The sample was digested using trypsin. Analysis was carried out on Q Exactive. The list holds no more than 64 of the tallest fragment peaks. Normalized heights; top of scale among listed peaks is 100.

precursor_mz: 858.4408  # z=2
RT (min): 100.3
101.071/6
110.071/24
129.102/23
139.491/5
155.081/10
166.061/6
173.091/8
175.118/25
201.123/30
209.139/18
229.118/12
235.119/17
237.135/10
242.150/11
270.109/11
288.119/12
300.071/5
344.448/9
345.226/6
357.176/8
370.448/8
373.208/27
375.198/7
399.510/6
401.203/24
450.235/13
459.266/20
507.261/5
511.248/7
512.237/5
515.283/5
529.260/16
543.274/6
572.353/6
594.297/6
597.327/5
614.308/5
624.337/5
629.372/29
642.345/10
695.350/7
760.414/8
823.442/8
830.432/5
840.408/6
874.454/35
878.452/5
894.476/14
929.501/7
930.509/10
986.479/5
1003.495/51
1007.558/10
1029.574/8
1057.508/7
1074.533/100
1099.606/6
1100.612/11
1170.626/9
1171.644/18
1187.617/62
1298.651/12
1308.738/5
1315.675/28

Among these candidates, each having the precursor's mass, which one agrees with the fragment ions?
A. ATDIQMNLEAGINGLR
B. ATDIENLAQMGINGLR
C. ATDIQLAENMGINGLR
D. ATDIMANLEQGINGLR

C. Count of matched b and y ions: 11 for A, 10 for B, 16 for C and 9 for D.

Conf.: very high
Peak annotations: 101.071 -> Imm-Q | 155.081 -> b2-H2O | 173.091 -> b2 | 175.118 -> y1 | 201.123 -> DI-CO internal | 229.118 -> DI internal | 242.150 -> IQ internal | 270.109 -> b3-H2O | 288.119 -> b3 | 345.226 -> y3 | 357.176 -> DIQ internal | 373.208 -> a4 | 401.203 -> b4 | 459.266 -> y4 | 511.248 -> b5-H2O | 512.237 -> b5-NH3 | 529.260 -> b5 | 572.353 -> y5 | 624.337 -> b6-H2O | 629.372 -> y6 | 642.345 -> b6 | 760.414 -> y7 | 874.454 -> y8 | 986.479 -> y9-NH3 | 1003.495 -> y9 | 1057.508 -> y10-NH3 | 1074.533 -> y10 | 1187.617 -> y11 | 1298.651 -> y12-NH3 | 1315.675 -> y12
Likely interfering peptide: KGDEIAAVVLQVDAER (2+, m/z 856.96): 375.198 -> y3 | 543.274 -> b5 | 830.432 -> y7 | 929.501 -> y8 | 1099.606 -> y10